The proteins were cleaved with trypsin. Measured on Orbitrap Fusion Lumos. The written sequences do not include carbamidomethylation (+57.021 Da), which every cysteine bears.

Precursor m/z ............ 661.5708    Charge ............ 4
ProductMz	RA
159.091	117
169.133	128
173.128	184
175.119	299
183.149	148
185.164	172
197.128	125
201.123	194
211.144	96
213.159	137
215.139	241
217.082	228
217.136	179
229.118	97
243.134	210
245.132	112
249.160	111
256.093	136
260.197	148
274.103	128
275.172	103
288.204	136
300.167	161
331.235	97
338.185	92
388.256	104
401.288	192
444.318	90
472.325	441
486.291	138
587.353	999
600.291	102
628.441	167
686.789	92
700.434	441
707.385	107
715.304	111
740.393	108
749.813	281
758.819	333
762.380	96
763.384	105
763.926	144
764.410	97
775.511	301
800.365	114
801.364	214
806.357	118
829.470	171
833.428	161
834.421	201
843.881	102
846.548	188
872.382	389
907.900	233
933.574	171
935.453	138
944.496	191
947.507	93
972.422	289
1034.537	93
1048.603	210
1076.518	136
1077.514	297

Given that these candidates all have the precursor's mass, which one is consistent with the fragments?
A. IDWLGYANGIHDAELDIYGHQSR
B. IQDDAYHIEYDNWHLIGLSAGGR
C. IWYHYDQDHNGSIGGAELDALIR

Candidate C: IWYHYDQDHNGSIGGAELDALIR.

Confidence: firm
Marked peaks: 159.091 -> imm W, 173.128 -> internal SI-CO, 175.119 -> y1, 201.123 -> internal SI, 215.139 -> internal EL-CO, 229.118 -> internal LD, 243.134 -> internal EL, 288.204 -> y2, 300.167 -> b2, 401.288 -> y3, 472.325 -> y4, 587.353 -> y5, 600.291 -> b4, 686.789 -> b10++, 700.434 -> y6, 715.304 -> b11++, 749.813 -> b12-H2O++, 758.819 -> b12++, 806.357 -> b13-H2O++, 829.470 -> y7, 843.881 -> b14++, 872.382 -> b15++, 907.900 -> b16++, 972.422 -> b17++